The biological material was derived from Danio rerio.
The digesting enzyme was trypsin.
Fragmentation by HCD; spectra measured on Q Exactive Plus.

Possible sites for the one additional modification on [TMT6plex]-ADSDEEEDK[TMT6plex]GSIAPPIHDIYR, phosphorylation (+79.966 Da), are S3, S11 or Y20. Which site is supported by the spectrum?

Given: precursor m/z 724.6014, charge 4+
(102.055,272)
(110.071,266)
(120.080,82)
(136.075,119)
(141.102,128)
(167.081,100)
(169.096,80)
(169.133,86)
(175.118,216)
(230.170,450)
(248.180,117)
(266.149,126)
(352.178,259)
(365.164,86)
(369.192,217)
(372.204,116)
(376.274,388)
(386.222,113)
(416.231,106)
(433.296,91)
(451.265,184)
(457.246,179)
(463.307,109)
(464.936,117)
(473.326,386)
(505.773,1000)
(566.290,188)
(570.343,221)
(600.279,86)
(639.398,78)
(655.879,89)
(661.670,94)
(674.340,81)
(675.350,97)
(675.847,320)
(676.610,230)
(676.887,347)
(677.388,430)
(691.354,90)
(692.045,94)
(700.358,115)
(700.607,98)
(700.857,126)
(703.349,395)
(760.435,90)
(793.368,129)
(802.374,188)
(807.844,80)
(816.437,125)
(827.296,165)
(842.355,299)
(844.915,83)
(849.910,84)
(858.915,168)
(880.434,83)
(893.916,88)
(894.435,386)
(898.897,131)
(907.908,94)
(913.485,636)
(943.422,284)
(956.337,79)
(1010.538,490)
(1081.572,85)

Agreement with b10^2 at 807.844, b5 at 827.296 and b6 at 956.337 is found for S3 but not for S11. On the basis of y8^2 at 505.773, y7 at 913.485 and y8 at 1010.538, the site that fits is S3, not Y20. The site is S3, that is, [TMT6plex]-ADS[Phospho]DEEEDK[TMT6plex]GSIAPPIHDIYR.

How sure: 99%
Peak labels: 102.055 = imm. E; 110.071 = imm. H; 136.075 = imm. Y; 141.102 = internal AP-28; 169.096 = internal AP; 175.118 = y1; 230.170 = whole tag; 266.149 = internal APP; 352.178 = y5^2; 416.231 = b2; 451.265 = y3; 457.246 = y7^2; 505.773 = y8^2; 566.290 = y4; 600.279 = b4-98; 703.349 = y5; 802.374 = b11-98^2; 807.844 = b10^2; 816.437 = y6; 827.296 = b5; 842.355 = b11-18^2; 858.915 = b12-98^2; 894.435 = b13-98^2; 898.897 = b12-18^2; 907.908 = b12^2; 913.485 = y7; 943.422 = b13^2; 956.337 = b6; 1010.538 = y8; 1081.572 = y9